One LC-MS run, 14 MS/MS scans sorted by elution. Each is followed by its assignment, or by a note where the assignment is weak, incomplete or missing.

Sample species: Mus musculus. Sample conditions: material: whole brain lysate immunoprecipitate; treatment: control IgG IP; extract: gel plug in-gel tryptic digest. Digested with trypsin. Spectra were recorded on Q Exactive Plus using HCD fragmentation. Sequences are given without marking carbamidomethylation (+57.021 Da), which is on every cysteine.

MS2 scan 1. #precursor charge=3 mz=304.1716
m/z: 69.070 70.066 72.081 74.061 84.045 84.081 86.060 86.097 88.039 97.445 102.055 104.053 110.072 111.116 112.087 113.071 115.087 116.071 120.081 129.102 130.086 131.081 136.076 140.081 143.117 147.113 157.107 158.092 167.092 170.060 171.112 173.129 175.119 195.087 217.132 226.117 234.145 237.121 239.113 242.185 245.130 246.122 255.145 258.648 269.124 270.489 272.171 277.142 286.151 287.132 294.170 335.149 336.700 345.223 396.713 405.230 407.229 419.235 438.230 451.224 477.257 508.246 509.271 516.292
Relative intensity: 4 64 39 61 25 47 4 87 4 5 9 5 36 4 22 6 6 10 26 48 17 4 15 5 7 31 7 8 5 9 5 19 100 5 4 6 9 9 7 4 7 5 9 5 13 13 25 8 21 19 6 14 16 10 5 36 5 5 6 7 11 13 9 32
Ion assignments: y1 +R at 175.119, y2 +P at 272.171, y3 +F at 419.235, y4 +P at 516.292, y4^2 at 258.648, y5^2 +R at 336.700, y6^2 +H at 405.230, y6^3 at 270.489, b2 +TH at 239.113, y1-18 at 157.107, y1-17 at 158.092, y2-17 at 255.145, y6-17^2 at 396.713, a1 at 74.061, internal-PF-28 at 217.132, internal-PF at 245.130, Imm-P at 70.066, Imm-H at 110.072, Imm-R-17 at 112.087, Imm-F at 120.081
Sequence: THRPFPR
Estimated probability: 0.99
Could also be: none in contention
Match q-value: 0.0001 | Protein's organism: Mus musculus

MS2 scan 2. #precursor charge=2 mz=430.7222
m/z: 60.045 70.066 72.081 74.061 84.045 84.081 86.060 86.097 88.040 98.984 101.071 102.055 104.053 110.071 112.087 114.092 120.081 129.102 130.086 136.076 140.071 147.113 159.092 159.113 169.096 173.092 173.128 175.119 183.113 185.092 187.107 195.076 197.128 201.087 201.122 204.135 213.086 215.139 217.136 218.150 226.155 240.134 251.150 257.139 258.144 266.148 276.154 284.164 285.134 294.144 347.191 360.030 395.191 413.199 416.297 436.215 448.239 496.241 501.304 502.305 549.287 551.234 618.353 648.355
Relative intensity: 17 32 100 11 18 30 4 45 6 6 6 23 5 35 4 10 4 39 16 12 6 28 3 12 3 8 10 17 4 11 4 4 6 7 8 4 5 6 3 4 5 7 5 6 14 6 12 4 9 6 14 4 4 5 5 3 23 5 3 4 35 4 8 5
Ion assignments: y1 +K at 147.113, y2 +E at 276.154, y3 +A at 347.191, y4 +T at 448.239, y5 +T at 549.287, y6 +V at 648.355, b2 +(pyro)-QT at 213.086, b4 +VT at 413.199, y1-18 at 129.102, y1-17 at 130.086, y2-18 at 258.144, b2-18 at 195.076, b3-18 at 294.144, b4-18 at 395.191, b5-18 at 496.241, a1 at 84.045, a2 at 185.092, internal-TA at 173.092, internal-TV-28 at 173.128, internal-TV-18 at 183.113, internal-AE at 201.087, internal-TV at 201.122, Imm-V at 72.081, Imm-T at 74.061, Imm-K-17 at 84.081, Imm-Q at 101.071, Imm-E at 102.055
Sequence: (pyro)-QTVTTAEK
Estimated probability: 0.99
Could also be: none in contention
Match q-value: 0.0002 | Protein's organism: Mus musculus

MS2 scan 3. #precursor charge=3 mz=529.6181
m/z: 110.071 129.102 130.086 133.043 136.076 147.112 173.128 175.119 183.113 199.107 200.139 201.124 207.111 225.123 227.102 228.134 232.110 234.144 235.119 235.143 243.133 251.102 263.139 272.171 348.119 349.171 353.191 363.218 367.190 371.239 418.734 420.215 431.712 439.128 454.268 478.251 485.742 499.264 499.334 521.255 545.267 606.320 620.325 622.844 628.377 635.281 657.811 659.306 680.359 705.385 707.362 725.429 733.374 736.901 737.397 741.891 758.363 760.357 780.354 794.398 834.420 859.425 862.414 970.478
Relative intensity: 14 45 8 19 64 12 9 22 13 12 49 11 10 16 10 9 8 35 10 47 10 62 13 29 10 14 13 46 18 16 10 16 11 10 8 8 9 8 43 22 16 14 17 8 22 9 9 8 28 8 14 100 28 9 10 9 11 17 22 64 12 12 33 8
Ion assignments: y1 +R at 175.119, y2 +P at 272.171, y3 +V at 371.239, y4 +K at 499.334, y5 +E at 628.377, y6 +P at 725.429, y6^2 at 363.218, y10^2 at 622.844, y11^2 +D at 680.359, y12^2 +L at 736.901, b2 +NL at 228.134, b4 +DR at 499.264, b6 +PH at 733.374, b6^2 at 367.190, b7 +E at 862.414, b7^2 at 431.712, y7-18^2 at 418.734, a2 at 200.139, a7 at 834.420, internal-PEKV at 454.268, Imm-H at 110.071, y12^2 iso1 at 737.397
Sequence: NLDRPHEPEKVPR
Estimated probability: 0.99
Could also be: none in contention
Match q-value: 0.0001 | Protein's organism: Mus musculus

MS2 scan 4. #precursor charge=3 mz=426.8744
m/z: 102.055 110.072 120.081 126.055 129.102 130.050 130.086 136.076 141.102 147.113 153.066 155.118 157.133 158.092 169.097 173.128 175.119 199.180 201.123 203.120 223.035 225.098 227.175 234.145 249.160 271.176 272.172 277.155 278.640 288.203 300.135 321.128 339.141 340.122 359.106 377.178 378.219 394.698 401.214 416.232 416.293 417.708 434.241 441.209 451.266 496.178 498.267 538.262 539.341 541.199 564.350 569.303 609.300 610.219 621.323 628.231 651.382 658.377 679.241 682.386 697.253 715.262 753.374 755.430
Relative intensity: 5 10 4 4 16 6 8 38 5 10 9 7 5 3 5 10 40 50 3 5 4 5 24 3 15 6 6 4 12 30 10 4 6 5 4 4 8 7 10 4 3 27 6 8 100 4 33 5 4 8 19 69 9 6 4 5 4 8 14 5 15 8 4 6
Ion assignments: y1 +R at 175.119, y2 +I at 288.203, y3 +Y at 451.266, y4 +I at 564.350, y5 +S at 651.382, b3 +NSH at 339.141, b5 +SD at 541.199, b6 +S at 628.231, b7 +S at 715.262, y1-17 at 158.092, y2-17 at 271.176, y3-17 at 434.241, b3-18 at 321.128, b6-18 at 610.219, b7-18 at 697.253, internal-HSD at 340.122, Imm-H at 110.072, Imm-Y at 136.076
Sequence: NSHSDSSIYIR
Estimated probability: 0.99
Could also be: none in contention
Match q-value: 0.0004 | Protein's organism: Mus musculus

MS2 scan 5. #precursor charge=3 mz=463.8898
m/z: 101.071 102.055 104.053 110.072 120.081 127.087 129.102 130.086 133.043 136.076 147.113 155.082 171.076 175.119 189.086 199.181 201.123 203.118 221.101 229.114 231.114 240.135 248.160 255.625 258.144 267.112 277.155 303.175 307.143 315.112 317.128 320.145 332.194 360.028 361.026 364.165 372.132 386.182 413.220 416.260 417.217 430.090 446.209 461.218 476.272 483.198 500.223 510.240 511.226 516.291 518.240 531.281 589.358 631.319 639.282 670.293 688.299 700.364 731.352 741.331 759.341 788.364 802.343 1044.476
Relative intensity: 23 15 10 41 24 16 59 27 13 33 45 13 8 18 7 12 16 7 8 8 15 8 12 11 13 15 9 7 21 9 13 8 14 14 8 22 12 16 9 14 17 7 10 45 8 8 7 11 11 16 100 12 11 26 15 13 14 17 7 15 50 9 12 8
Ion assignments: y1 +K at 147.113, y2 +C at 307.143, y3 +G at 364.165, y4 +P at 461.218, y4^2 at 231.114, y5 +G at 518.240, y6 +L at 631.319, b3 +TFH at 386.182, b6 +TSN at 688.299, b7 +A at 759.341, y1-18 at 129.102, y1-17 at 130.086, b6-18 at 670.293, b7-18 at 741.331, a7 at 731.352, internal-GP-28 at 127.087, internal-GP at 155.082, internal-TS-18 at 171.076, internal-TS at 189.086, internal-PGC at 315.112, internal-GPGC at 372.132, Imm-H at 110.072, Imm-F at 120.081, Imm-C(cam) at 133.043
Sequence: TFHTSNALGPGCK
Estimated probability: 0.99
Could also be: none in contention
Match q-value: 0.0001 | Protein's organism: Mus musculus

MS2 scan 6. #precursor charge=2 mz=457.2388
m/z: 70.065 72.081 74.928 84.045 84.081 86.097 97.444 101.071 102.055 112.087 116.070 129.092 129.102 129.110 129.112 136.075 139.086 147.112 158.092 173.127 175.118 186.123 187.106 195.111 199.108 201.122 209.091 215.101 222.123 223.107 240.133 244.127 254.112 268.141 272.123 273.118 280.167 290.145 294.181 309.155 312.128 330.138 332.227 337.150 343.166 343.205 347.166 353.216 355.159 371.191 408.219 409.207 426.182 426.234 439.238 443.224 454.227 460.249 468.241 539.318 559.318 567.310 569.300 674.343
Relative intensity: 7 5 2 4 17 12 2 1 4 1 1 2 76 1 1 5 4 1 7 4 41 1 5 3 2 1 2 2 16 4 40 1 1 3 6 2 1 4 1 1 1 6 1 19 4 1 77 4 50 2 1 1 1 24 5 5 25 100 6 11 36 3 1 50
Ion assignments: y1 +R at 175.118, y2 +D at 290.145, y3 +G at 347.166, y4 +L at 460.249, y5 +V at 559.318, y6 +D at 674.343, b2 +(pyro)-QK at 240.133, b3 +D at 355.159, b4 +V at 454.227, b5 +L at 567.310, y1-17 at 158.092, y2-17 at 273.118, y3-17 at 330.138, y4-17 at 443.224, b2-18 at 222.123, b2-17 at 223.107, b3-18 at 337.150, a1 at 84.045, a4 at 426.234, a5 at 539.318, internal-DV-28 at 187.106, internal-DV at 215.101, internal-KD at 244.127, Imm-V at 72.081, Imm-K-17 at 84.081, Imm-L/I at 86.097, Imm-Q at 101.071, Imm-R-17 at 112.087, Imm-R at 129.112
Sequence: (pyro)-QKDVLGDR
Estimated probability: 0.99
Could also be: none in contention
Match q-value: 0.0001 | Protein's organism: Mus musculus

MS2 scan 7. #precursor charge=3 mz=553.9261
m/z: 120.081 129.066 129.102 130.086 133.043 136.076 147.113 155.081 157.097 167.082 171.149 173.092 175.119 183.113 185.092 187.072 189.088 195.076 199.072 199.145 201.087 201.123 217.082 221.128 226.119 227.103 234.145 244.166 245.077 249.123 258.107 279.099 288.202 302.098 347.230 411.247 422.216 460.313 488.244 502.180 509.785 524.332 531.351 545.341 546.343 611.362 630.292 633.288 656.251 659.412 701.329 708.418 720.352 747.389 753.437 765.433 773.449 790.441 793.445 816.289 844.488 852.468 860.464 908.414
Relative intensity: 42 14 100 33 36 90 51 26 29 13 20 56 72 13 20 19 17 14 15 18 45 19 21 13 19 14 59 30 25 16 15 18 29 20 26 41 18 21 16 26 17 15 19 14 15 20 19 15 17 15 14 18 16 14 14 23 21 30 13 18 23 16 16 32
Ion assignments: y1 +K at 147.113, y2 +S at 234.145, y3 +I at 347.230, y4 +L at 460.313, y5 +A at 531.351, y6 +Q at 659.412, y7 +N at 773.449, y8 +A at 844.488, b2 +AE at 201.087, b3 +G at 258.107, b5 +ED at 502.180, b7 +PG at 656.251, b8 +C at 816.289, y1-18 at 129.102, y1-17 at 130.086, a2 at 173.092, internal-GED at 302.098, Imm-C(cam) at 133.043
Sequence: AEGEDPGCANQALISK
Estimated probability: 0.99
Could also be: none in contention
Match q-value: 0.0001 | Protein's organism: Mus musculus

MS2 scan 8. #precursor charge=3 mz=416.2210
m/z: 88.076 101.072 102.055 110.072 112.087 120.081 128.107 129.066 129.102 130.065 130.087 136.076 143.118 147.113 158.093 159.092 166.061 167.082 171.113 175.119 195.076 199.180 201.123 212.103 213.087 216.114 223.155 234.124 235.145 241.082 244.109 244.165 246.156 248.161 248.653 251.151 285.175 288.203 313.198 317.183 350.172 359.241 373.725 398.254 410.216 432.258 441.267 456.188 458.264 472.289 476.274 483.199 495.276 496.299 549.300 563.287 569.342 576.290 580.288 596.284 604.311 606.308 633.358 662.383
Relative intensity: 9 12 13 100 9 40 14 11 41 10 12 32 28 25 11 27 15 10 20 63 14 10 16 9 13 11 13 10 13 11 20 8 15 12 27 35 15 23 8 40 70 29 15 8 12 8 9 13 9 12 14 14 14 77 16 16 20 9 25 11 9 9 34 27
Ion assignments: y1 +R at 175.119, y2 +A at 246.156, y3 +L at 359.241, y4 +H at 496.299, y4^2 at 248.653, y5 +H at 633.358, y5^2 at 317.183, y6^2 +I at 373.725, y8^2 +GW at 495.276, y1-17 at 158.093, b2-17 at 241.082, b4-18 at 483.199, b5-18 at 596.284, a1 at 101.072, p-18^3 at 410.216, Imm-E at 102.055, Imm-H at 110.072, Imm-R-17 at 112.087, Imm-W at 159.092
Sequence: QEGWIHHLAR
Estimated probability: 0.99
Could also be: none in contention
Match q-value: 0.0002

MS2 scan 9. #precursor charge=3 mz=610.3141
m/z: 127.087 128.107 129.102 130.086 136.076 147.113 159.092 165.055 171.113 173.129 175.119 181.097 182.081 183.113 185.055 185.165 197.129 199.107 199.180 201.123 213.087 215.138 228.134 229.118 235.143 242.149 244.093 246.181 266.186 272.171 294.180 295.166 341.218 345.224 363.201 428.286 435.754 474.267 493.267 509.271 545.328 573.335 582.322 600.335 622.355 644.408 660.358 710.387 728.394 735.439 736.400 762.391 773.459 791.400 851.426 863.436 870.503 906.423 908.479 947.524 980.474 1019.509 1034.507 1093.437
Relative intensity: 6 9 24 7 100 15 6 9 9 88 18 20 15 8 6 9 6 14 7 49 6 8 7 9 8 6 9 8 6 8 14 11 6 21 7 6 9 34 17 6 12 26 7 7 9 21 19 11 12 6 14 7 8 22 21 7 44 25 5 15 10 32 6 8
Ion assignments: y1 +R at 175.119, y6 at 644.408, y8 +PE at 870.503, y8^2 at 435.754, y14^3 at 509.271
Sequence: AMTM(ox)PPVSQPEGSIVLR
Estimated probability: 0.55
Could also be: AM(ox)TMPPVSQPEGSIVLR (confidence 0.35)
Protein's organism: Mus musculus

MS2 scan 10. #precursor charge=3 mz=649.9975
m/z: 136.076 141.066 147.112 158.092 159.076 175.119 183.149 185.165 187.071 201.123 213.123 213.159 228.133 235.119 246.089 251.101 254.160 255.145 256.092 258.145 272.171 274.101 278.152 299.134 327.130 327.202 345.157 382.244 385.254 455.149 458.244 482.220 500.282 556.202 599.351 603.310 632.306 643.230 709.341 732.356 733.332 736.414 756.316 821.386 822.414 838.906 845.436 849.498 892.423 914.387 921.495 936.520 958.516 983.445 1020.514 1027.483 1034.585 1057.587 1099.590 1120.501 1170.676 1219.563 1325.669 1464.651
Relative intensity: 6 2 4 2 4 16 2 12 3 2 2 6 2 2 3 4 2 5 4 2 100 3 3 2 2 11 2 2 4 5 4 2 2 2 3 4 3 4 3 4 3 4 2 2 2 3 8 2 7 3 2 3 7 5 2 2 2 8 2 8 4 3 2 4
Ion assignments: y1 +R at 175.119, y2 +P at 272.171, y8 at 914.387, y9 +L at 1027.483, b2 +VI at 213.159, b3 +N at 327.202, b4 +M at 458.244, b8 at 921.495, b9 +L at 1034.585, b15^2 at 838.906, y1-17 at 158.092, y2-18 at 254.160, y2-17 at 255.145, a2 at 185.165, internal-LS at 201.123, internal-IN at 228.133, internal-NM at 246.089, internal-NMV at 345.157, internal-HDSD at 455.149, internal-NMVH at 482.220
Sequence: VINMVHNLLSTHDSDPR
Estimated probability: 0.90
Could also be: none in contention
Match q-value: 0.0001 | Protein's organism: Mus musculus

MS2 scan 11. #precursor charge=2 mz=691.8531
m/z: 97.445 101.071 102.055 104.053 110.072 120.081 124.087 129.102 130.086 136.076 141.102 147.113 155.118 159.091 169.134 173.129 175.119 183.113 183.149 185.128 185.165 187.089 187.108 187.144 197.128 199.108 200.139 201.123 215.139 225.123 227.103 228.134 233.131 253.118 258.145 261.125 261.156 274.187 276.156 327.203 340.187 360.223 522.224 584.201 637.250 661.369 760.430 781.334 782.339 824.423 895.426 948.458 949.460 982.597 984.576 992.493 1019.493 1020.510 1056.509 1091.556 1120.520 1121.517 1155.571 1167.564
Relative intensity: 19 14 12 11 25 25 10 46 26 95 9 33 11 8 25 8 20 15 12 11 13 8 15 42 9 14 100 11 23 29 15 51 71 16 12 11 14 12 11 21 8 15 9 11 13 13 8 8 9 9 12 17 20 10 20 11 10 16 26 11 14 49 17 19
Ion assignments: y1 +K at 147.113, y2 +N at 261.156, y3 +V at 360.223, y9 at 1056.509, y10 +V at 1155.571, b2 +NL at 228.134, b3 +V at 327.203, y1-18 at 129.102, y1-17 at 130.086, a2 at 200.139, Imm-M at 104.053, Imm-Y at 136.076
Sequence: NLVDSYM(ox)AIVNK
Estimated probability: 0.90
Could also be: none in contention
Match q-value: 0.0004 | Protein's organism: Mus musculus

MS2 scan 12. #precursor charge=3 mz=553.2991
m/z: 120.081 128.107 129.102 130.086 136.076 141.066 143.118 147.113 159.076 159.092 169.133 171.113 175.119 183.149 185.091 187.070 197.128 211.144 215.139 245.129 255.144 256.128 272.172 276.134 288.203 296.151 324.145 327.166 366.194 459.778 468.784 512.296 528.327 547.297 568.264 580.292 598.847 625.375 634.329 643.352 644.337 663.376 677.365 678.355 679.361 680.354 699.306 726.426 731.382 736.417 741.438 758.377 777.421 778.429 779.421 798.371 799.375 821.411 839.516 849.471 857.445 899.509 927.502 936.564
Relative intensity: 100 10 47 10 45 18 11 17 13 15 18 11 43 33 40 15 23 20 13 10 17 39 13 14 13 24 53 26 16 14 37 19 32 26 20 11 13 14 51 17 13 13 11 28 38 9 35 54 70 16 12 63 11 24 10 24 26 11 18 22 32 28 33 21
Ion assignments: y1 +R at 175.119, y2 +P at 272.172, y5 +GFA at 547.297, y6 +S at 634.329, y11^2 at 598.847, y13^2 +FQ at 736.417, b2 +AD at 187.070, b6 at 731.382, b6^2 at 366.194, b8 +PV at 927.502, y2-17 at 255.144, a2 at 159.076, a8 at 899.509, internal-GFA at 276.134, Imm-F at 120.081
Sequence: ADFQLRPVPSGFAPR
Estimated probability: 0.99
Could also be: none in contention
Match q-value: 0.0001 | Protein's organism: Mus musculus

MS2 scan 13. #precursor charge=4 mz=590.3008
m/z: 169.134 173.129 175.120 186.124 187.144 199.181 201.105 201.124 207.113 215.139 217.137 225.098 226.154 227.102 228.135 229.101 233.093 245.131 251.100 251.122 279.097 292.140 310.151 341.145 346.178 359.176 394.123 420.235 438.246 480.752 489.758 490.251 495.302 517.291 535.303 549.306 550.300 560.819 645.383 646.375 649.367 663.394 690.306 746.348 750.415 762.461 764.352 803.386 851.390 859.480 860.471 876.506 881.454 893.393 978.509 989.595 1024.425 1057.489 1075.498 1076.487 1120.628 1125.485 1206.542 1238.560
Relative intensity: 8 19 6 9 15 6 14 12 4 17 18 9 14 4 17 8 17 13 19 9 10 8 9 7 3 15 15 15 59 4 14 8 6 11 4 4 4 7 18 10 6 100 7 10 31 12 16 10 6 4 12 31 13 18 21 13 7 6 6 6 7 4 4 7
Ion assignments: y4 at 438.246, y6 +PK at 663.394, y7 +V at 762.461, y8 +N at 876.506, y9 +L at 989.595, y9^2 at 495.302, y10 +M at 1120.628, y10^2 at 560.819, b2 +YD at 279.097, b3 +D at 394.123, b6 +LKE at 764.352, b7 +E at 893.393, b8 +M at 1024.425, b9 +T at 1125.485, b10 +L at 1238.560, y4-18 at 420.235, y6-17 at 646.375, y8-17 at 859.480, a2 at 251.100, internal-TL-28 at 187.144, internal-TL at 215.139, internal-LM-28 at 217.137, internal-PK at 226.154, internal-LN at 228.135, internal-LM at 245.131, internal-PGH at 292.140, internal-MTL at 346.178, internal-MLN at 359.176, internal-PKPGH at 517.291
Sequence: YDDLKEEMTLMLNVPKPGHK
Estimated probability: 0.99
Could also be: none in contention
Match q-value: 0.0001 | Protein's organism: Mus musculus
Probable co-eluting peptide: SIPMTVDFIR (2+, m/z 589.82): y1 at 175.120, b2 at 201.124, y4 at 550.300, y5 at 649.367, y6 at 750.415, y7 at 881.454, y8 at 978.509

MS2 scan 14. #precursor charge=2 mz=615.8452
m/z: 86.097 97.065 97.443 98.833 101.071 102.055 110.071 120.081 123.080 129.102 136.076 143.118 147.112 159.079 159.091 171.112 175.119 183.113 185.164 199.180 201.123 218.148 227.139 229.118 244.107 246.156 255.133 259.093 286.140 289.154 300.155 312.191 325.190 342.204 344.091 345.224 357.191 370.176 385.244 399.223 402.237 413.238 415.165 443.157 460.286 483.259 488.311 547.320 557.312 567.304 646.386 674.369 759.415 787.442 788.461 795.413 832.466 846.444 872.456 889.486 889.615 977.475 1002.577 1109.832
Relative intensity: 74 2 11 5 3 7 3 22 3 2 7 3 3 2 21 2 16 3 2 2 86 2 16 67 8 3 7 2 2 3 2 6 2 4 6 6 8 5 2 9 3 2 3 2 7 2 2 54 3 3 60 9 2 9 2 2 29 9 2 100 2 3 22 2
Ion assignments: y1 +R at 175.119, y2 +A at 246.156, y4 +TL at 460.286, y5 +S at 547.320, y6 +V at 646.386, y7 +W at 832.466, y8 +G at 889.486, y9 +L at 1002.577, b2 +DL at 229.118, b3 +L at 342.204, b4 +G at 399.223, b8 at 872.456, a2 at 201.123, internal-LG-28 at 143.118, internal-LG at 171.112, internal-GW at 244.107, internal-LGW at 357.191, Imm-L/I at 86.097, Imm-W at 159.091
Sequence: DLLGWVSTLAR
Estimated probability: 0.99
Could also be: none in contention
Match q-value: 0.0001 | Protein's organism: Mus musculus